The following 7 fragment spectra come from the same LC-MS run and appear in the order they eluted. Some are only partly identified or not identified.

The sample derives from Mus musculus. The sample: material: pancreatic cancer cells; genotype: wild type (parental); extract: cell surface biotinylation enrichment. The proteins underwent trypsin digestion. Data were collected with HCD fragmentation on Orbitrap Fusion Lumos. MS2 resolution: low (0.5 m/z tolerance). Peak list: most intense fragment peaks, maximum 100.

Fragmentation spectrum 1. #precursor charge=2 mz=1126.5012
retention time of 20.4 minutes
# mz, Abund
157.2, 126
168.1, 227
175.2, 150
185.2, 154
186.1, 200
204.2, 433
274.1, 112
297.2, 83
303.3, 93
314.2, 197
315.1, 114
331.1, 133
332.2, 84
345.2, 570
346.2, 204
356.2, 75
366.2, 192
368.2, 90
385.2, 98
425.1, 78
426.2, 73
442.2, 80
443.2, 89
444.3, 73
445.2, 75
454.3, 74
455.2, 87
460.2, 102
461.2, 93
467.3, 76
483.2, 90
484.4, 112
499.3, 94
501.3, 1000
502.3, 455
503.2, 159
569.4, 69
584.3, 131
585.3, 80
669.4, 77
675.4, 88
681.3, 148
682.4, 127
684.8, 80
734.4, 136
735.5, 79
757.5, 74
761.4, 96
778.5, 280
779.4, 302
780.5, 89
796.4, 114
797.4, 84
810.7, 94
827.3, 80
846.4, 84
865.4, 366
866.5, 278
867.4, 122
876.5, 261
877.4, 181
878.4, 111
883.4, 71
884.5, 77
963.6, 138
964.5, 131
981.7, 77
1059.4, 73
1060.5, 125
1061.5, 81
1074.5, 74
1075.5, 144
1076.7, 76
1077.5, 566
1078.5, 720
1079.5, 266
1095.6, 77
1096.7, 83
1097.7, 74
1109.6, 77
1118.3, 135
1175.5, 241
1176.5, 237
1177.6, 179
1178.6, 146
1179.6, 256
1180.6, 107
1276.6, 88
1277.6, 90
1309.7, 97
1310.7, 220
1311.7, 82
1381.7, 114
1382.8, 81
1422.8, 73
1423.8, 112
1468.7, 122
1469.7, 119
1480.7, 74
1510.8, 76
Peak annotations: y_1 (175.2), y_2 (303.3), y_4 (501.3), y_5 (682.4), y_6 (779.4), y_7 (876.5), y_8 (963.6), y_9 (1078.5), y_10 (1175.5), y_11 (1276.6), b_2 (185.2), b_3 (314.2), b_4 (385.2), b_5 (442.2), b_6 (499.3), y_6-H3PO4 (681.3), y_6-H2O (761.4), y_7-H3PO4 (778.5), y_8-H3PO4 (865.4), y_9-H2O (1060.5), y_12-H3PO4 (1309.7), y_14-H3PO4++ (734.4), b_7-NH3 (569.4), b_8-H2O (669.4), b_9-NH3 (757.5), b_10-H2O (827.3), b_12-H2O (1059.4), a_2 or y_1-H2O (157.2), y_4 13C (502.3), y_6 13C (780.5), y_7 13C (877.4), y_9 13C (1079.5)
Call: ALEAGGSTSAMTPDSPPT(+79.97)PTQR
Match probability: 70%
Other contenders: ALEAGGSTSAMTPDSPPTPT(+79.97)QR, 15%
Too few site-determining ions to place the modification firmly.

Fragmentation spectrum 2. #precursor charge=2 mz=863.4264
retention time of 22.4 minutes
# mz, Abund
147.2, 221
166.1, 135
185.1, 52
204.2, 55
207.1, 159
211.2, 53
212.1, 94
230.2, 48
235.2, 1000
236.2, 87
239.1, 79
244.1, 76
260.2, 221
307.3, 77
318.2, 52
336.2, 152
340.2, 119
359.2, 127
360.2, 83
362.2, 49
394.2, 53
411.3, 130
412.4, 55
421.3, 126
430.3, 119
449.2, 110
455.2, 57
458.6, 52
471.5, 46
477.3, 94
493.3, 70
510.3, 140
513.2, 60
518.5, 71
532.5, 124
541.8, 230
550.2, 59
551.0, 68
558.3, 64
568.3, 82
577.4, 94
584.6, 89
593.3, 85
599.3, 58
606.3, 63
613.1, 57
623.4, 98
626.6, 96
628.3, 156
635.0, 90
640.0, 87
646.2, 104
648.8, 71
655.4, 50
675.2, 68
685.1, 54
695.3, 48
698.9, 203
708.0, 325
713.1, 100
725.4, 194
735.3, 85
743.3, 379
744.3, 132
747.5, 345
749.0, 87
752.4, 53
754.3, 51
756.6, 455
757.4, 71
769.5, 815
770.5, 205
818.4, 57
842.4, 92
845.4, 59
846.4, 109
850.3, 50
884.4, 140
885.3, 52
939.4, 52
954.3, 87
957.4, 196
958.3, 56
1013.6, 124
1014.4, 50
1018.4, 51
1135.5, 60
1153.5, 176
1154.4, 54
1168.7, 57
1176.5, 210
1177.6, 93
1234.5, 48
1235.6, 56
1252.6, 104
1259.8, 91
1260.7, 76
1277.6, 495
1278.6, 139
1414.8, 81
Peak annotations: y_1 (147.2), y_2 (260.2), y_3 (359.2), y_4 (430.3), y_5 (558.3), y_7 (769.5), y_8 (884.4), y_9 (1013.6), y_10 (1176.5), y_11 (1277.6), y_12 (1414.8), y_12++ (708.0), y_13++ (756.6), b_4 (449.2), b_5 (550.2), b_7 (842.4), b_8 (957.4), y_6-NH3 (655.4), y_7-NH3 (752.4), y_12-H2O++ (698.9), y_13-H2O++ (747.5), b_6-H2O (695.3), b_8-H2O (939.4), y_7 13C (770.5), y_8 13C (885.3), b_8 13C (958.3), y_9 13C (1014.4), y_10 13C (1177.6), y_11 13C (1278.6)
Call: VDPHTYEDPNQAVLK
Match probability: 99%
Other contenders: none close

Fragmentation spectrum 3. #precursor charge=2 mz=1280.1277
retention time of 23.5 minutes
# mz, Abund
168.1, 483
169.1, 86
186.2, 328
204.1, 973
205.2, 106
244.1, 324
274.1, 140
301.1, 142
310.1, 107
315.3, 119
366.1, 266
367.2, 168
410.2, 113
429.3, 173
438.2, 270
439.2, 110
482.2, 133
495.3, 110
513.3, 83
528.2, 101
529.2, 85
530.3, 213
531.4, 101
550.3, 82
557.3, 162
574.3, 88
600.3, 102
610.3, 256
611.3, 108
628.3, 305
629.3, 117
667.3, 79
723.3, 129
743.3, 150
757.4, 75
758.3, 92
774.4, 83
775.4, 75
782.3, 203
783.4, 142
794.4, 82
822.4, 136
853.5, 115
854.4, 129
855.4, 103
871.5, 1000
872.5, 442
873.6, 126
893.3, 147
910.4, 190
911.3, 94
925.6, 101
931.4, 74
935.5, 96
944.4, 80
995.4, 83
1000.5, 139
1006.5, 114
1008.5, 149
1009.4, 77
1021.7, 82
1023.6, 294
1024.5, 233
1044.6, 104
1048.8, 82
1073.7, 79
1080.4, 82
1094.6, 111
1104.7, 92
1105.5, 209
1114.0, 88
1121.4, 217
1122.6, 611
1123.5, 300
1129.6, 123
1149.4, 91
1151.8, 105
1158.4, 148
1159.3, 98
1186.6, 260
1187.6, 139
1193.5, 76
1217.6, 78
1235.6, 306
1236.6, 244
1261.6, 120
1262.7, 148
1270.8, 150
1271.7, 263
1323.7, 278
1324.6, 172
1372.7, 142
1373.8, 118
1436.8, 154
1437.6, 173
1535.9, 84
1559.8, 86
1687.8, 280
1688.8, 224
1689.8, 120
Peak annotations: y_2 (244.1), y_3 (315.3), y_4 (429.3), y_5 (530.3), y_7 (774.4), y_8 (871.5), y_9 (1000.5), y_10 (1129.6), y_11 (1186.6), y_12 (1323.7), y_13 (1436.8), y_14 (1535.9), b_3 (301.1), b_4 (438.2), b_5 (495.3), b_6 (610.3), b_7 (667.3), b_8 (782.3), b_9 (910.4), b_10 (1023.6), b_11 (1122.6), b_12 (1235.6), b_13 (1372.7), b_16 (1687.8), y_5-NH3 (513.3), y_7-NH3 (757.4), y_8-H2O (853.5), b_9-NH3 (893.3), b_10-NH3 (1006.5), b_11-NH3 (1105.5), b_12-H2O (1217.6), a_4 (410.2), a_11 (1094.6), prec-H2O++ (1270.8), b_4 13C (439.2), y_5 13C (531.4), b_6 13C (611.3), y_8 13C (872.5), b_9 13C (911.3), b_10 13C (1024.5), b_11 13C (1123.5), y_11 13C (1187.6), b_12 13C (1236.6), y_12 13C (1324.6), b_13 13C (1373.8), b_16 13C (1688.8)
Call: NSVHGDGDQLVIHGEEPPFTNAPK via the M+1 peak
Match probability: 90%
Other contenders: none close

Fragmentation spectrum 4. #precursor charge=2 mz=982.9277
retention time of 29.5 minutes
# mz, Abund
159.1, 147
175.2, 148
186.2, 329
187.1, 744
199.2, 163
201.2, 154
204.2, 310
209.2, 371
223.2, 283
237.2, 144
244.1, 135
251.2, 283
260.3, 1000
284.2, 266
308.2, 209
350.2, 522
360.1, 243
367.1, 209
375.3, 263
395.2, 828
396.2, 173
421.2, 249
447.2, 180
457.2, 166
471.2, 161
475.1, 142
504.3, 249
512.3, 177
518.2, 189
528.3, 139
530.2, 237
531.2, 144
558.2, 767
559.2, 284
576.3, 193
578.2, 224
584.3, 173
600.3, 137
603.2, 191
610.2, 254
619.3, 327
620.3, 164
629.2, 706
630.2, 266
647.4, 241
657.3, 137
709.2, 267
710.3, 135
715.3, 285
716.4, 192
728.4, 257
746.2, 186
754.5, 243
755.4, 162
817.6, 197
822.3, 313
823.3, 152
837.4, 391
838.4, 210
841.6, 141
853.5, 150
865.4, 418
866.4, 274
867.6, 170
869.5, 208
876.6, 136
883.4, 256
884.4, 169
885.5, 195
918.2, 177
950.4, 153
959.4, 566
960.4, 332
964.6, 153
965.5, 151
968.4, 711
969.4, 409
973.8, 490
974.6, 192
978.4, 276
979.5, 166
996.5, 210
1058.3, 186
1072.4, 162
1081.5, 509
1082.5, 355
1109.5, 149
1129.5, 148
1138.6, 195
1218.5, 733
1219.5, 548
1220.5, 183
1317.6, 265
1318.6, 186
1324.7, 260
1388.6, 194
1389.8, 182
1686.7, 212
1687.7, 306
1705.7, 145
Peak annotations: y_2 (260.3), y_3 (375.3), y_4 (504.3), y_5 (619.3), y_7 (837.4), y_8 (968.4), y_9 (1081.5), y_10 (1218.5), y_11 (1317.6), y_12 (1388.6), y_15++ (869.5), y_16++ (918.2), b_3 (284.2), b_5 (576.3), b_6 (647.4), b_7 (746.2), b_8 (883.4), b_9 (996.5), y_8-H2O (950.4), b_4-H2O (395.2), b_5-H2O (558.2), b_6-H2O (629.2), b_7-H2O (728.4), b_8-H2O (865.4), b_9-H2O (978.4), b_10-H2O (1109.5), b_15-H2O (1686.7), a_2 (199.2), prec-H2O++ (973.8), b_4-H2O 13C (396.2), b_5-H2O 13C (559.2), y_5 13C (620.3), b_6-H2O 13C (630.2), y_7 13C (838.4), b_8-H2O 13C (866.4), b_8 13C (884.4), y_8 13C (969.4), b_9-H2O 13C (979.5), y_9 13C (1082.5), y_10 13C (1219.5), y_11 13C (1318.6), y_12 13C (1389.8)
Call: EPGEYAVHIMCDDEDIK via the M+1 peak
Match probability: 99%
Other contenders: none close

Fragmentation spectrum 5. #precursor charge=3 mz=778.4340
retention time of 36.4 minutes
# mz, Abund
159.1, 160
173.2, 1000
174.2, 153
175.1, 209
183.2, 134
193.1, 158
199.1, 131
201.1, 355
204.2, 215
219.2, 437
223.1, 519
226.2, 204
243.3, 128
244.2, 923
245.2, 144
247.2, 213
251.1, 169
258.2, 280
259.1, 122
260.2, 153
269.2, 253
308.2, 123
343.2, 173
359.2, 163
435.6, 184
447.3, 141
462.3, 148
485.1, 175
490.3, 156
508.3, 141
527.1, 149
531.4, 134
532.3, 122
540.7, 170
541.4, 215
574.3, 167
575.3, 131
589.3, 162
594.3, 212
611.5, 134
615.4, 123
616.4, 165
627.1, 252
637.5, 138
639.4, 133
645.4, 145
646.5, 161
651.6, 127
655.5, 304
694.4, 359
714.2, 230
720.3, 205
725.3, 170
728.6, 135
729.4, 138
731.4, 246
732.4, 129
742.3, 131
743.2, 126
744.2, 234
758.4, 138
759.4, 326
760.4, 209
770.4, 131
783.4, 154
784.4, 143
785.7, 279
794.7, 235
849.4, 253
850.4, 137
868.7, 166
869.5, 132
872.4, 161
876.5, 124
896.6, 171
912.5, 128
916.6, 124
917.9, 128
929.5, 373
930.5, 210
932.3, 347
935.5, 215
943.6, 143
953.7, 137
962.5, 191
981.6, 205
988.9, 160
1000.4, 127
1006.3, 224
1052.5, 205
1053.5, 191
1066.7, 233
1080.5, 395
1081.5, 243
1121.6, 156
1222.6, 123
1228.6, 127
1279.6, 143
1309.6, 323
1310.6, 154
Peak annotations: y_2 (244.2), y_11++ (627.1), b_2 (269.2), b_9 (1080.5), b_10++ (589.3), b_12++ (694.4), b_13++ (744.2), b_14++ (794.7), b_16++ (932.3), y_2-H2O (226.2), b_2-H2O (251.1), b_17++ or y_17++ (988.9), b_9 13C (1081.5)
Call: HMSTQREPLPPIVTFQLIPK via the M+1 peak
Match probability: 90%
Other contenders: none close

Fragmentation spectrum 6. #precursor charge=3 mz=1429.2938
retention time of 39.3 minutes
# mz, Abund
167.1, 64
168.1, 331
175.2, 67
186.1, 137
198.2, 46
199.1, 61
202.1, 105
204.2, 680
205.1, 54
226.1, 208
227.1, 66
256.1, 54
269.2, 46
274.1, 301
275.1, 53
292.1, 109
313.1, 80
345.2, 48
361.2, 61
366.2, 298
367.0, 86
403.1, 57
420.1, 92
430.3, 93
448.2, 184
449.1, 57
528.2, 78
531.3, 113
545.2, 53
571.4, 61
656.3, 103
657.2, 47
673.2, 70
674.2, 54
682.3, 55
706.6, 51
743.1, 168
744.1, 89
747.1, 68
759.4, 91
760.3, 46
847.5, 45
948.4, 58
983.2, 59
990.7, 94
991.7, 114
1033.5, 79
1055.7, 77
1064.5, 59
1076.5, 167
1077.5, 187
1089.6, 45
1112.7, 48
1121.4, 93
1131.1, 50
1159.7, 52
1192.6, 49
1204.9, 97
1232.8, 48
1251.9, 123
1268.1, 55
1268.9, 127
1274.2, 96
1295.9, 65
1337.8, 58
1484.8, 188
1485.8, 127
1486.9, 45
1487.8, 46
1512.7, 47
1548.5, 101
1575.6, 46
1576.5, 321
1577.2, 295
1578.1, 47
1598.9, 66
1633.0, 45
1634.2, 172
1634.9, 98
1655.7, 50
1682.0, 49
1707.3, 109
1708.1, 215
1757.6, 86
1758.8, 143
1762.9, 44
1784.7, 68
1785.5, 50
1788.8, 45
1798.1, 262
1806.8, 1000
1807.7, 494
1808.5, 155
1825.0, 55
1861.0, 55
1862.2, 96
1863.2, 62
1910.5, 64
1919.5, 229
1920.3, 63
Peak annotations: y_1 (175.2), y_7 (847.5), y_8 (948.4), y_9 (1077.5), y_10 (1192.6), y_14 (1598.9), y_16 (1825.0), y_18++ (1055.7), y_19++ (1121.4), y_21++ (1251.9), y_27++ (1548.5), y_28++ (1577.2), y_29++ (1634.9), y_30++ (1708.1), y_31++ (1758.8), b_3 (361.2), b_4 (448.2), b_5 (545.2), b_6 (673.2), b_16 (1655.7), b_17 (1784.7), b_5-NH3 (528.2), b_6-NH3 (656.3), a_4 (420.1), b_4 13C (449.1), b_6-NH3 13C (657.2)
Call: MDNSPQPTFDGCATCSENFMERPELPPVDETTTLLN(+0.98)ER
Match probability: 40%
Other contenders: none close

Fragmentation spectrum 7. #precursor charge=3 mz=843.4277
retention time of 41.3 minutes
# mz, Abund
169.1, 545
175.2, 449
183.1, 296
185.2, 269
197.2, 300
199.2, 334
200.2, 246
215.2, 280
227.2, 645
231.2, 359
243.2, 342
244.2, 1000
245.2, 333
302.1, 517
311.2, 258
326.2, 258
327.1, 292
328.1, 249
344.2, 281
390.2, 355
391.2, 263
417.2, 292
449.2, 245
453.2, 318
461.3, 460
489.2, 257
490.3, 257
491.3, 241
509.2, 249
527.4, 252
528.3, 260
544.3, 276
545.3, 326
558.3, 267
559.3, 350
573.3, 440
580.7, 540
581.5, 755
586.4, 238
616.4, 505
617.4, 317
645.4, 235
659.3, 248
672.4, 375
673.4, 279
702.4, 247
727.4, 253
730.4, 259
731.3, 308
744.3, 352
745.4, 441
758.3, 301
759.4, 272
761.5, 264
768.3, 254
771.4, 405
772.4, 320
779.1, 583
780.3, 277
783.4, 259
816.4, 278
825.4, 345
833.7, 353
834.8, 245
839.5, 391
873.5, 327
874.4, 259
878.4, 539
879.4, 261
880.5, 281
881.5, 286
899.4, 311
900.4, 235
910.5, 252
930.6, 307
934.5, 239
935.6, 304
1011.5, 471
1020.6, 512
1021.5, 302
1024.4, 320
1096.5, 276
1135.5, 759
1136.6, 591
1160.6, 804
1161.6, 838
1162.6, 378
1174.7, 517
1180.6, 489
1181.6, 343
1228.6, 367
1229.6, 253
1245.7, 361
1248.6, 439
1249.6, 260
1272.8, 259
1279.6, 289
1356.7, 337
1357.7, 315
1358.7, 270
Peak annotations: y_1 (175.2), y_3 (417.2), y_4 (545.3), y_5 (616.4), y_6 (744.3), y_7 (873.5), y_8 (1020.6), y_9 (1135.5), y_10 (1248.6), b_2 (244.2), b_7 (659.3), b_8 (758.3), b_9++ (461.3), b_10 (1024.4), b_12 (1180.6), b_13 (1279.6), y_4-H2O (527.4), y_4-NH3 (528.3), y_6-NH3 (727.4), a_6 (544.3), y_8 13C (1021.5), y_9 13C (1136.6), b_12 13C (1181.6), y_10 13C (1249.6)
Call: SRSLGASVYCVGVLDFEQAQLER via the M+1 peak
Match probability: 99%
Other contenders: none close